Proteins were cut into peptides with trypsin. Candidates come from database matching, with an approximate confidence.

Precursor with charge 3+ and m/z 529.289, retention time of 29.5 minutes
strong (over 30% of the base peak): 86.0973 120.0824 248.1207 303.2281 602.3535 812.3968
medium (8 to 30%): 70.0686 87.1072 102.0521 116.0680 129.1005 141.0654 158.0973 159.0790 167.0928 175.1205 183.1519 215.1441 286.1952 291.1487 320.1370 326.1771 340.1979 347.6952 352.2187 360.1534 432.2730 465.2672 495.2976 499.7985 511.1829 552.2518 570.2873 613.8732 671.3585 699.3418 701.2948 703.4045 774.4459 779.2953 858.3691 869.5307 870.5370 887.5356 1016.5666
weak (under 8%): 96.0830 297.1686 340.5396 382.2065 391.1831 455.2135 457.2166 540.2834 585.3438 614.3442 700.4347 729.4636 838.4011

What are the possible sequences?
FPDPLELATGLEKR (99%)

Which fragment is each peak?
86.0973 → imm. L/I
102.0521 → imm. E
120.0824 → imm. F
141.0654 → internal TG-H2O
158.0973 → y1-NH3+
159.0790 → internal TG
175.1205 → y1+
286.1952 → y2-NH3+
352.2187 → y6++
360.1534 → b3+
432.2730 → y3+
455.2135 → internal DPLE
457.2166 → b4+
499.7985 → y9-H2O++
570.2873 → b5+
585.3438 → y5-NH3+
602.3535 → y5+
613.8732 → y11++
671.3585 → y12++
699.3418 → b6+
703.4045 → y6+
774.4459 → y7+
812.3968 → b7+
869.5307 → y8-H2O+
870.5370 → y8-NH3+
887.5356 → y8+
1016.5666 → y9+

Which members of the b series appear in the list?
b3, b4, b5, b6 and b7.

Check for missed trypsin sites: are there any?
1, namely after K13.